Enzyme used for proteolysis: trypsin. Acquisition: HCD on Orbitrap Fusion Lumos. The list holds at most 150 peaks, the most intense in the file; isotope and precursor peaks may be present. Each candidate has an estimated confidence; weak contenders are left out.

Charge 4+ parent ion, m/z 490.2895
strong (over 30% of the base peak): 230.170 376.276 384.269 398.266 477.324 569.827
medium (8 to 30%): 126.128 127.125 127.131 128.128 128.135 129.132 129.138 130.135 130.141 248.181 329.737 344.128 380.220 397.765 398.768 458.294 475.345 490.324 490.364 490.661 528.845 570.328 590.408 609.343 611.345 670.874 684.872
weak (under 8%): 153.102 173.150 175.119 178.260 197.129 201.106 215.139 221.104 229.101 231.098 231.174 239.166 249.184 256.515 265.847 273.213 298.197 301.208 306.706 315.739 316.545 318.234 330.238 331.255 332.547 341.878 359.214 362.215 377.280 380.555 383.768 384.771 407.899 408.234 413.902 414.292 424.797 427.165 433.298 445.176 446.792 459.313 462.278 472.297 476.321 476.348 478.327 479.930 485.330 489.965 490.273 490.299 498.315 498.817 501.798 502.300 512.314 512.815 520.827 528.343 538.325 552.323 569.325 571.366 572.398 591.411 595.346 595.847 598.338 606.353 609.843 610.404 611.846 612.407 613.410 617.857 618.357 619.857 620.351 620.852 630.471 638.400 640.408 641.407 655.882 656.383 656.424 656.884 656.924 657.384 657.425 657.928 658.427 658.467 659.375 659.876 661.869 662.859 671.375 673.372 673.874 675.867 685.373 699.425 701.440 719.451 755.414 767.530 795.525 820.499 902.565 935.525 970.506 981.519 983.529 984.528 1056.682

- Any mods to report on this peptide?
  Yes: a TMT 6/10/11-plex tag on the N-terminus, a TMT 6/10/11-plex tag on K2 and a TMT 6/10/11-plex tag on K11.

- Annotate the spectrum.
  376.276: y1+
477.324: y2+
239.166: y2++
590.408: y3+
719.451: y4+
820.499: y5+
935.525: y6+
301.208: b1+
658.467: b2+
329.737: b2++
795.525: b3+
398.266: b3++
265.847: b3+++
446.792: b4++
298.197: b4+++
512.314: b5++
341.878: b5+++
569.827: b6++
380.220: b6+++
620.351: b7++
413.902: b7+++
684.872: b8++
459.313: y2-H2O+
572.398: y3-H2O+
701.440: y4-H2O+
611.345: b7-H2O++
675.867: b8-H2O++
273.213: a1+
630.471: a2+
767.530: a3+
197.129: int. IT-H2O
201.106: int. PM-CO
215.139: int. IT
229.101: int. PM
231.098: int. TE
344.128: int. PMD
445.176: int. PMDT
230.170: whole tag
126.128: tag reporter
127.125: tag reporter
127.131: tag reporter
128.128: tag reporter
128.135: tag reporter
129.132: tag reporter
129.138: tag reporter
130.135: tag reporter
130.141: tag reporter
231.174: whole tag 13C
330.238: b2++ 13C
377.280: y1+ 13C
380.555: b6+++ 13C
398.768: b3++ 13C
478.327: y2+ 13C
512.815: b5++ 13C
570.328: b6++ 13C
591.411: y3+ 13C
611.846: b7-H2O++ 13C
620.852: b7++ 13C
685.373: b8++ 13C

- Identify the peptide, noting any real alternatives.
  - (tmt)-AK(tmt)HPMDTEITK(tmt) 99%

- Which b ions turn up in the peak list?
  b1, b2, b3, b4, b5, b6, b7 and b8.

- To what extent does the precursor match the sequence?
  The m/z calculates to 490.2892, so the error is +0.7 ppm.

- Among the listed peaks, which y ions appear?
  y1, y2, y3, y4, y5 and y6.

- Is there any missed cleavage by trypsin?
  The chain stayed uncut after K2, which makes 1.